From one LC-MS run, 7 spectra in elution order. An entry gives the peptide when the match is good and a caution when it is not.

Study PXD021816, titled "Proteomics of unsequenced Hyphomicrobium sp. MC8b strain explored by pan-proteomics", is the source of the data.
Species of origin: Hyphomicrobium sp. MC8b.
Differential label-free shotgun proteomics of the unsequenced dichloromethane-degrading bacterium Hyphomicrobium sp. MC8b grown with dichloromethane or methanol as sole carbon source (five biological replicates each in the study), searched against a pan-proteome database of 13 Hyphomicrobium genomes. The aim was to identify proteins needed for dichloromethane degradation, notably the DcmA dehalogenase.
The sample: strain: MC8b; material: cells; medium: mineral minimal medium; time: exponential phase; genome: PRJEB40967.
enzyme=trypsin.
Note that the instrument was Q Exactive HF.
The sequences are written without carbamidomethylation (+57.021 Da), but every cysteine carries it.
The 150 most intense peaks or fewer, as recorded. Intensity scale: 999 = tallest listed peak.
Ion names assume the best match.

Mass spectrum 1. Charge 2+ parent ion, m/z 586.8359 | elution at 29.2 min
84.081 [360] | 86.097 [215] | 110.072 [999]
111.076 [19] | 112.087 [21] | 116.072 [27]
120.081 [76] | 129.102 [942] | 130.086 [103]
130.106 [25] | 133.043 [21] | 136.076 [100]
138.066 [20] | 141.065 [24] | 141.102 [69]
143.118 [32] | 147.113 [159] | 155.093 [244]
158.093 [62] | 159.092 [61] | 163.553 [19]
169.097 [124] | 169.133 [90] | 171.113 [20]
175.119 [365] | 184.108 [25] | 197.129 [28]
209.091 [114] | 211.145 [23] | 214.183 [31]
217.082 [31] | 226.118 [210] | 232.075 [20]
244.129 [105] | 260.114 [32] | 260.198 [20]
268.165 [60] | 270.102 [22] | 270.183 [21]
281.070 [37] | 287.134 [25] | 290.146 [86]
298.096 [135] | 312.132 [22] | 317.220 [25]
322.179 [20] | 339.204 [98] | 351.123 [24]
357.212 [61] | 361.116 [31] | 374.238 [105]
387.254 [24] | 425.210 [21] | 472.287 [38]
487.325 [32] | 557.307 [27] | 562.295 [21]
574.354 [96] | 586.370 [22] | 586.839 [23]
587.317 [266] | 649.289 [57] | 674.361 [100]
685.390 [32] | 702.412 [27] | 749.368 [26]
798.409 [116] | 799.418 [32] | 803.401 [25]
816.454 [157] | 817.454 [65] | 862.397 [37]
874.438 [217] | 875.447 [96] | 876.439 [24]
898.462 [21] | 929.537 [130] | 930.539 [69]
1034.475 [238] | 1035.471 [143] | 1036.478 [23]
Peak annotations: 147.113 y1 | 260.198 y2 | 317.220 y3 | 374.238 y4 | 487.325 y5 | 574.354 y6 | 702.412 y7 | 816.454 y8 | 929.537 y9 | 244.129 b2 | 357.212 b3 | 129.102 y1-H2O | 130.086 y1-NH3 | 685.390 y7-NH3 | 226.118 b2-H2O | 339.204 b3-H2O | 84.081 imm. K-NH3 | 86.097 imm. L/I | 130.106 y1-H2O iso1 | 817.454 y8 iso1 | 930.539 y9 iso1
Candidate: DKLNQSLGGIK
Est. probability: 0.99
Mods: none
Calculated mass: 1171.6561 Da
Precursor mass error: +1.0 ppm
Intensity explained: 39%

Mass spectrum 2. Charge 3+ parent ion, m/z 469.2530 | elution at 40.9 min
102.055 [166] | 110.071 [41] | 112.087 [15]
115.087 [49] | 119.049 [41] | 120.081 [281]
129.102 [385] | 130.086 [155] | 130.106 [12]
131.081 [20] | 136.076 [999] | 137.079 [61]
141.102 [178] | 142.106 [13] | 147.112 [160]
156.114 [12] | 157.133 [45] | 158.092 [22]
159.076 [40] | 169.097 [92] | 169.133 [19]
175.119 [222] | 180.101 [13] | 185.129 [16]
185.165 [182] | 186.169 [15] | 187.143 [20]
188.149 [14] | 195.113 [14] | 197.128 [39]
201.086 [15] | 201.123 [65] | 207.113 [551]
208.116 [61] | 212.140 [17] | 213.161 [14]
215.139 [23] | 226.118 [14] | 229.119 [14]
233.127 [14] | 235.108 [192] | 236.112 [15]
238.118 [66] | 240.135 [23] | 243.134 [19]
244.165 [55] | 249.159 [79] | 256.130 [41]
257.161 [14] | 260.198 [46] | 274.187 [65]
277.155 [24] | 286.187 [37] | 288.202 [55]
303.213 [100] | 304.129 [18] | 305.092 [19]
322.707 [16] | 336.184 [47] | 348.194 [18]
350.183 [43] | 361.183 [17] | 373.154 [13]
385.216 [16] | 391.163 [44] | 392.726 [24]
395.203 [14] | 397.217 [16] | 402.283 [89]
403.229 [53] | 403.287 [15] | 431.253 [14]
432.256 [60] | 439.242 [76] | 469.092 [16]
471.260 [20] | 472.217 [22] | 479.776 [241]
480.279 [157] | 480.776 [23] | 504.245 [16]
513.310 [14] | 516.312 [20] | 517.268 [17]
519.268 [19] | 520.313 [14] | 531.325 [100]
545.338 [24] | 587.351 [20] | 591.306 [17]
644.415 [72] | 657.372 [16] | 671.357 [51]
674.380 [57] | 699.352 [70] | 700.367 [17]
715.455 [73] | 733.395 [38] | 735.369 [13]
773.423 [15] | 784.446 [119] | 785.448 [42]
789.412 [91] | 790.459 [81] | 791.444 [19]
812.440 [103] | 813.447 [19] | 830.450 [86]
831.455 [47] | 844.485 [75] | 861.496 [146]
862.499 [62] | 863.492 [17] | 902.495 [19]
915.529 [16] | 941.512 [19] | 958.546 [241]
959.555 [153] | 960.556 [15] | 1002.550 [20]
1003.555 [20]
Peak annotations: 175.119 y1 | 303.213 y2 | 432.256 y3 | 545.338 y4 | 674.380 y5 | 789.412 y6 | 395.203 y6++ | 902.495 y7 | 391.163 b3 | 504.245 b4 | 158.092 y1-NH3 | 286.187 y2-NH3 | 212.140 b2-CH4SO | 373.154 b3-H2O | 102.055 imm. E | 112.087 imm. R-NH3
Candidate: M(ox)KDIIDELEKR
Est. probability: 0.90
Mods: oxidation on M1
Calculated mass: 1404.7283 Da
Precursor mass error: +6.3 ppm
Intensity explained: 11%

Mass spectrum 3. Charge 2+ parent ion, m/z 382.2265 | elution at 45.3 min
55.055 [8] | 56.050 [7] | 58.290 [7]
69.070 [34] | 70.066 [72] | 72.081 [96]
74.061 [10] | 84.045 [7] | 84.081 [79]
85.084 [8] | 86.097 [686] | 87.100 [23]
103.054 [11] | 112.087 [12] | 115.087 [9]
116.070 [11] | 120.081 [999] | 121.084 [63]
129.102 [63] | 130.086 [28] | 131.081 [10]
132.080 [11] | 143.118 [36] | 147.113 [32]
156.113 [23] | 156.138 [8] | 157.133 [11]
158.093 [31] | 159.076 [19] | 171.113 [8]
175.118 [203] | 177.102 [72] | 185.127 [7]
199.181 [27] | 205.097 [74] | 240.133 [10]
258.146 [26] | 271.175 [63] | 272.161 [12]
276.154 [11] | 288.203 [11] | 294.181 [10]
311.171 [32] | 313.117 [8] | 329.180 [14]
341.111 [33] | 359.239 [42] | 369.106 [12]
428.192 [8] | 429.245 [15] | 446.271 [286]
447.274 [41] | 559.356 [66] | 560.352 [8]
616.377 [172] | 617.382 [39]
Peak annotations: 175.118 y1 | 288.203 y2 | 359.239 y3 | 446.271 y4 | 559.356 y5 | 616.377 y6 | 205.097 b2 | 158.093 y1-NH3 | 271.175 y2-NH3 | 429.245 y4-NH3 | 177.102 a2 | 131.081 int(SA-CO) | 143.118 int(GI-CO) | 157.133 int(AI-CO) | 159.076 int(SA) | 171.113 int(GI) | 185.127 int(AI) | 240.133 int(GIS-H2O) | 258.146 int(GIS) | 272.161 int(ISA) | 329.180 int(GISA) | 86.097 imm. L/I | 112.087 imm. R-NH3 | 120.081 imm. F | 87.100 imm. L/I iso1 | 121.084 imm. F iso1 | 447.274 y4 iso1 | 617.382 y6 iso1
Candidate: FGISAIR
Est. probability: 0.50
Alternatives: FGLSALR (confidence 0.50)
I/L variants: identical fragment masses.

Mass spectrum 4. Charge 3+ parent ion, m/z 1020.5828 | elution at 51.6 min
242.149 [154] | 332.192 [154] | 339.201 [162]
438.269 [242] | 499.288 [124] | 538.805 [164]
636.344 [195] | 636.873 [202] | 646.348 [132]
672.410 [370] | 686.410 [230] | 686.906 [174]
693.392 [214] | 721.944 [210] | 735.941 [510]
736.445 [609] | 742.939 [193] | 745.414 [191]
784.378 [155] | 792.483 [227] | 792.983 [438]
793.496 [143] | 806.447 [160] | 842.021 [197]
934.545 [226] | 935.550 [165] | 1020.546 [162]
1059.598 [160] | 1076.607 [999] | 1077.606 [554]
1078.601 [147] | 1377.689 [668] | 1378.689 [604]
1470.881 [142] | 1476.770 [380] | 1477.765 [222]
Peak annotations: 332.192 y3 | 693.392 y6 | 1076.607 y10 | 538.805 y10++ | 1377.689 y13 | 1476.770 y14 | 242.149 b2 | 499.288 b4 | 636.344 b5 | 806.447 b7 | 934.545 b8 | 636.873 b12++ | 686.410 b13++ | 1470.881 b14 | 735.941 b14++ | 792.483 b15++ | 842.021 b16++ | 339.201 int(PGLA) | 438.269 int(PGLAV) | 736.445 b14++ iso1 | 935.550 b8 iso1 | 1077.606 y10 iso1 | 1078.601 y10 iso2 | 1378.689 y13 iso1 | 1477.765 y14 iso1
Candidate: LQKEHGLKPGLAVVLVGEDPASKVYVANK
Est. probability: 0.90
Mods: none
Calculated mass: 3058.7179 Da
Precursor mass error: +2.8 ppm
Intensity explained: 77%

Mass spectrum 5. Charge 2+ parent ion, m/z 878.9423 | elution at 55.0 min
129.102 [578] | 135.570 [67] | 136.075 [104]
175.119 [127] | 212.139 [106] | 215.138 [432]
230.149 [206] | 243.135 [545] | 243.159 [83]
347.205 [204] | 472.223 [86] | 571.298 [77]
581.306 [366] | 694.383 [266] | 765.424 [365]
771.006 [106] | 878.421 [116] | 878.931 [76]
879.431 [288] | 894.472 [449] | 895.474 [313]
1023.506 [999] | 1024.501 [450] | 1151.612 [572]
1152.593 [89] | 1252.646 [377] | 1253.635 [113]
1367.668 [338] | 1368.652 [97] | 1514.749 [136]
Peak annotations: 175.119 y1 | 347.205 y3 | 581.306 y5 | 694.383 y6 | 765.424 y7 | 894.472 y8 | 1023.506 y9 | 1151.612 y10 | 1252.646 y11 | 1367.668 y12 | 1514.749 y13 | 243.135 b2 | 215.138 a2 | 212.139 int(TK-H2O) | 230.149 int(TK) | 136.075 imm. Y | 895.474 y8 iso1 | 1024.501 y9 iso1
Candidate: LEFDTKEEAIAYATR
Est. probability: 0.99
Mods: none
Calculated mass: 1755.8679 Da
Precursor mass error: +1.2 ppm
Intensity explained: 78%

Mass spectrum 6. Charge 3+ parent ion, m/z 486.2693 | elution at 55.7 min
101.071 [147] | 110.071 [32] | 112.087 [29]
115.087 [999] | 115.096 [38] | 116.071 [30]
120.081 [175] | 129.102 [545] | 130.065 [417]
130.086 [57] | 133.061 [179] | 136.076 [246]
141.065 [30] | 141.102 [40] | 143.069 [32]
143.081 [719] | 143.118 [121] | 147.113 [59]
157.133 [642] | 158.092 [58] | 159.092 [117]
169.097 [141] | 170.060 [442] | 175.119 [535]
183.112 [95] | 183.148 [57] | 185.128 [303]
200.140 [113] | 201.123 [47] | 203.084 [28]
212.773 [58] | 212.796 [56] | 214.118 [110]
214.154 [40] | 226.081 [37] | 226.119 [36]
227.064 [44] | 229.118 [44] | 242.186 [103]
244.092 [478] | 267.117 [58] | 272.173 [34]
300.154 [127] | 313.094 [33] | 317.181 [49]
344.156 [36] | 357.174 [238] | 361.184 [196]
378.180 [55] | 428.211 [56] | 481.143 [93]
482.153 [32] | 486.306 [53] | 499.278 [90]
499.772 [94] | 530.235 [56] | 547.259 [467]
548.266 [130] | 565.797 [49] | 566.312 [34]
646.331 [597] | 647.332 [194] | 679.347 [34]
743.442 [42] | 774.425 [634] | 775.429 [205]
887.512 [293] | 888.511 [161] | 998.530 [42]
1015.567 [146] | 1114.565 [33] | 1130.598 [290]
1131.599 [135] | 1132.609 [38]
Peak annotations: 175.119 y1 | 361.184 y3 | 547.259 y4 | 646.331 y5 | 774.425 y6 | 887.512 y7 | 1015.567 y8 | 1130.598 y9 | 565.797 y9++ | 143.081 b2 | 214.118 b3 | 158.092 y1-NH3 | 344.156 y3-NH3 | 530.235 y4-NH3 | 499.278 y8-H2O++ | 499.772 y8-NH3++ | 115.087 a2 | 157.133 int(AI-CO) | 185.128 int(AI) | 201.123 int(ID-CO) | 229.118 int(ID) | 242.186 int(LK) | 244.092 int(DQ) | 300.154 int(AID) | 357.174 int(IDQ) | 428.211 int(AIDQ) | 101.071 imm. Q | 112.087 imm. R-NH3 | 159.092 imm. W | 548.266 y4 iso1 | 647.332 y5 iso1 | 775.429 y6 iso1 | 888.511 y7 iso1 | 1131.599 y9 iso1 | 1132.609 y9 iso2
Candidate: AAAIDQLKVWGER
Est. probability: 0.99
Mods: none
Calculated mass: 1455.7834 Da
Precursor mass error: +1.8 ppm
Intensity explained: 70%

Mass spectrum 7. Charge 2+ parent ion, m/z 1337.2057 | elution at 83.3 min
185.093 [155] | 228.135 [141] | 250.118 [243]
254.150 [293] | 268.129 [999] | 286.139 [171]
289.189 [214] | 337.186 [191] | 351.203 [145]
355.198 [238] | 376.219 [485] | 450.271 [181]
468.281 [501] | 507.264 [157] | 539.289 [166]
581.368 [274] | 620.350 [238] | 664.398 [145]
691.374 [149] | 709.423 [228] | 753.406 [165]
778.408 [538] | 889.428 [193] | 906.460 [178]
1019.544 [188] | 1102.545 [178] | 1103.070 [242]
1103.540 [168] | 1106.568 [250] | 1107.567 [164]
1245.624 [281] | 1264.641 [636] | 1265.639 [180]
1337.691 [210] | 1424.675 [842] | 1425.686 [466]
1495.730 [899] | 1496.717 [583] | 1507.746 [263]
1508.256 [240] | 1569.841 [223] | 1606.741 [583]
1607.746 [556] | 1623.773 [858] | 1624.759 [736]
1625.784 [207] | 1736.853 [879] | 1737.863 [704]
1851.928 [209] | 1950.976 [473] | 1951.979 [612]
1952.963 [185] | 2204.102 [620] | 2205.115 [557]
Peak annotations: 289.189 y3 | 376.219 y4 | 507.264 y5 | 620.350 y6 | 691.374 y7 | 778.408 y8 | 906.460 y9 | 1019.544 y10 | 1106.568 y11 | 1264.641 y13 | 1424.675 y14 | 1495.730 y15 | 1623.773 y16 | 1736.853 y17 | 1950.976 y19 | 2204.102 y22 | 1102.545 y22++ | 889.428 y9-NH3 | 1606.741 y16-NH3 | 351.203 b4-H2O | 254.150 int(PGV) | 268.129 int(PST-H2O) | 286.139 int(PST) | 468.281 int(PGVTL) | 1107.567 y11 iso1 | 1265.639 y13 iso1 | 1425.686 y14 iso1 | 1607.746 y16-NH3 iso1 | 1737.863 y17 iso1 | 1951.979 y19 iso1 | 2205.115 y22 iso1
Candidate: LAPSTPGVTLIQACGTSLQSALMSAAK
Est. probability: 0.99
Mods: only the fixed ones
Calculated mass: 2672.3877 Da
Precursor mass error: +3.4 ppm
Intensity explained: 71%